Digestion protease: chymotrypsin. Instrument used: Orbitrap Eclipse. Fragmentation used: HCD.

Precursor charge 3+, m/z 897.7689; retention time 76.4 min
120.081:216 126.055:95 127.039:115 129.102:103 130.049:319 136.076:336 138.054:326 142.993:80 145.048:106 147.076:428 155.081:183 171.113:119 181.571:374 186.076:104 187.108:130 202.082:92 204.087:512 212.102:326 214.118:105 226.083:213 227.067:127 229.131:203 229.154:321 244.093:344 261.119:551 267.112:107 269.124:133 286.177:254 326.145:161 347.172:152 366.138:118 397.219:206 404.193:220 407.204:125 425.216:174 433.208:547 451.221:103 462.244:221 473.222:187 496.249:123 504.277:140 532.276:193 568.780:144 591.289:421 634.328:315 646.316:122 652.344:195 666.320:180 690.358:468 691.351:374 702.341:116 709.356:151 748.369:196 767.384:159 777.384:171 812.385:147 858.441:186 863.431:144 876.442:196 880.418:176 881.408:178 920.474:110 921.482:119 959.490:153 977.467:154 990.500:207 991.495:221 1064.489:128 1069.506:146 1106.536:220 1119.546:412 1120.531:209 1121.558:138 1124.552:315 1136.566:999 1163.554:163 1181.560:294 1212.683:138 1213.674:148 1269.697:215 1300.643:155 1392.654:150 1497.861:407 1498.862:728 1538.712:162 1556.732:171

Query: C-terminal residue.
Glutamine (Q)

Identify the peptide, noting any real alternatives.
GGPGGVGGLGGPGGFGPGGYPGGIHEVSVNQ
Match confidence: 99%

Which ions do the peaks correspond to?
  120.081 immonium F
  130.049 y1-NH3
  136.076 immonium Y
  147.076 y1
  155.081 int GP
  171.113 int GL
  187.108 int VS
  212.102 b3
  214.118 int VN
  244.093 y2-NH3
  261.119 y2
  269.124 b4
  286.177 int VSV
  326.145 b5
  397.219 a6
  407.204 b6-H2O
  425.216 b6
  462.244 int PGGIH
  568.780 y11 2+
  591.289 int PGGIHE
  634.328 b9-H2O
  652.344 b9
  691.351 b10-H2O
  709.356 b10
  748.369 b11-H2O
  812.385 y7
  863.431 b12
  920.474 b13
  921.482 b13 isotope
  977.467 b14
  1064.489 b26-H2O 2+
  1106.536 b15-H2O
  1119.546 y11-NH3
  1124.552 b15
  1136.566 y11
  1163.554 b16-H2O
  1181.560 b16
  1392.654 b19

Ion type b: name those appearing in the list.
b3, b4, b5, b6, b9, b10, b12, b13, b14, b15, b16 and b19.

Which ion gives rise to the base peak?
The signal at m/z 1136.566 is annotated y11: the last 11 residues (PGGIHEVSVNQ), charge 1+.

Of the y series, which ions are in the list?
y1, y2, y7 and y11.